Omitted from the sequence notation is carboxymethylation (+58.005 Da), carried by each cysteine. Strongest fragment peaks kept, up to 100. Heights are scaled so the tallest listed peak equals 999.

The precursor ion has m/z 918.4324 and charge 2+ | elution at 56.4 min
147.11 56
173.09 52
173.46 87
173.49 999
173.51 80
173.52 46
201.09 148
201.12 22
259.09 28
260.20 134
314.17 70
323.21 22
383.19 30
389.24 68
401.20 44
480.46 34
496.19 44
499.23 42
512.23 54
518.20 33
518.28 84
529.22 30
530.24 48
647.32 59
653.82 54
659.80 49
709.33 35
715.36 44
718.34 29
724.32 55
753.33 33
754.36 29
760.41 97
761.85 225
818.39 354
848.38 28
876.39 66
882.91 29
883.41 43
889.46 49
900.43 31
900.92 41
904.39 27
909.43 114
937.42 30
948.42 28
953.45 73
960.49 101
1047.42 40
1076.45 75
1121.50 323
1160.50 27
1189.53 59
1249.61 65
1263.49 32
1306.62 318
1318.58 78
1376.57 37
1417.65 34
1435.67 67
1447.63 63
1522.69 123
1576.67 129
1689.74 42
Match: AELSEGKCAELEEELK
Confidence: near certain
Alternatives: none in contention
Share of listed intensity explained: 67%
Bonds covered: 15 of 15
Measured neutral mass: 1834.850 Da
Interpreted peaks: 147.11 y1, 260.20 y2, 389.24 y3, 518.28 y4, 647.32 y5, 760.41 y6, 889.46 y7, 960.49 y8, 1121.50 y9, 1249.61 y10, 1306.62 y11, 653.82 y11²⁺, 1435.67 y12, 718.34 y12²⁺, 1522.69 y13, 761.85 y13²⁺, 818.39 y14²⁺, 882.91 y15²⁺, 201.09 b2, 314.17 b3, 401.20 b4, 530.24 b5, 715.36 b7, 876.39 b8, 1076.45 b10, 1189.53 b11, 1318.58 b12, 659.80 b12²⁺, 1447.63 b13, 724.32 b13²⁺, 1576.67 b14, 1689.74 b15, 1417.65 y12-H2O, 709.33 y12-H2O²⁺, 753.33 y13-NH3²⁺, 383.19 b4-H2O, 512.23 b5-H2O, 173.09 a2, 848.38 a8, 909.43 parent-H2O²⁺, 201.12 internal LS, 259.09 internal EE, 883.41 y15²⁺ isotope

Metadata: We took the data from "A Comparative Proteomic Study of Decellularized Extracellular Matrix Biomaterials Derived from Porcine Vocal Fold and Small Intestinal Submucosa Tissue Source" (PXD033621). The sample material stems from Sus scrofa. The sample: material: vocal fold; treatment: native (not decellularized). Digestion enzyme: trypsin. The instrument used was Orbitrap Fusion.